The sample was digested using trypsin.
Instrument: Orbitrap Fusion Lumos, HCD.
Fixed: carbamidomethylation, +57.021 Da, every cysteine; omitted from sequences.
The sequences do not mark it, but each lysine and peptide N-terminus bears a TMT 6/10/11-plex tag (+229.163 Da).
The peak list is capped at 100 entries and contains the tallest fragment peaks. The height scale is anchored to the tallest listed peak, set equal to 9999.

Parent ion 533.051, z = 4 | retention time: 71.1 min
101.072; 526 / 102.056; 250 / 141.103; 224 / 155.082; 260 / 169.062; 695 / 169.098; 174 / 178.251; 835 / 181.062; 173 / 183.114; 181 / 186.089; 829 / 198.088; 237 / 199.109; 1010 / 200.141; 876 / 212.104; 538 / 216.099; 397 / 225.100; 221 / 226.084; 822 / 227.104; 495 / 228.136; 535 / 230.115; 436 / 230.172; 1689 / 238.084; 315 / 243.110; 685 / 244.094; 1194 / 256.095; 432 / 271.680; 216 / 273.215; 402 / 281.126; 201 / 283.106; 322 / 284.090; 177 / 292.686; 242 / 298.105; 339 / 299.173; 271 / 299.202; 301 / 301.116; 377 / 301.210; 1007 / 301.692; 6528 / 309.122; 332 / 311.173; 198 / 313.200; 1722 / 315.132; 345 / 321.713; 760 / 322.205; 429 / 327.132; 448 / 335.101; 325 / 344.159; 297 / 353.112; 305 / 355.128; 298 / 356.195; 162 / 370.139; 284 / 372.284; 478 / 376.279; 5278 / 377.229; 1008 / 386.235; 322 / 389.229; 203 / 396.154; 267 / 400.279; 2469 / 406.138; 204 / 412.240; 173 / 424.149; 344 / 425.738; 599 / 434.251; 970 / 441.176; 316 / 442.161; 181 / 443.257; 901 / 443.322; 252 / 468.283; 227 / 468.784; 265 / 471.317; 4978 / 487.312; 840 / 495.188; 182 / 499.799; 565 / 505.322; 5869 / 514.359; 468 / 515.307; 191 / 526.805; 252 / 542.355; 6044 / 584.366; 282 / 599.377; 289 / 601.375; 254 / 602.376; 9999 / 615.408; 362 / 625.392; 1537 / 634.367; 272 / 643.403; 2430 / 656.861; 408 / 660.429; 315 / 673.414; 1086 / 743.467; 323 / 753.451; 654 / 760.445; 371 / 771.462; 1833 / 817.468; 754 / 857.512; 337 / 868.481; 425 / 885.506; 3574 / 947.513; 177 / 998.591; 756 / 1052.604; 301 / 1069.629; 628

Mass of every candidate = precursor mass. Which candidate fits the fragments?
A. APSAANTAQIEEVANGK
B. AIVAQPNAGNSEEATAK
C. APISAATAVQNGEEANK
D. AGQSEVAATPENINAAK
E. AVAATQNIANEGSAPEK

E, namely AVAATQNIANEGSAPEK. Matches (b and y ions) = 2 for A, 2 for B, 2 for C, 2 for D and 16 for E.

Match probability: 0.99
Fragment ions:
376.279  y1 +K
505.322  y2 +E
602.376  y3 +P
301.692  y3²⁺
673.414  y4 +A
760.445  y5 +S
817.468  y6 +G
301.210  b1 +A
400.279  b2 +V
471.317  b3 +A
542.355  b4 +A
643.403  b5 +T
771.462  b6 +Q
885.506  b7 +N
998.591  b8 +I
1069.629  b9 +A
487.312  y2-H2O
584.366  y3-H2O
292.686  y3-H2O²⁺
625.392  b5-H2O
753.451  b6-H2O
868.481  b7-NH3
1052.604  b9-NH3
273.215  a1
372.284  a2
443.322  a3
514.359  a4
615.408  a5
743.467  a6
857.512  a7
141.103  int. AP-CO
169.098  int. AP
186.089  int. AN
198.088  int. GSA-H2O
199.109  int. PE-CO
200.141  int. NI-CO
212.104  int. TQ-H2O
216.099  int. GSA
226.084  int. NE-H2O
227.104  int. PE
228.136  int. NI
230.115  int. TQ
243.110  int. QN
244.094  int. NE
283.106  int. NEG-H2O
299.173  int. NIA
301.116  int. NEG
315.132  int. ANE
344.159  int. TQN
356.195  int. QNI
101.072  immonium Q
102.056  immonium E
230.172  cleaved tag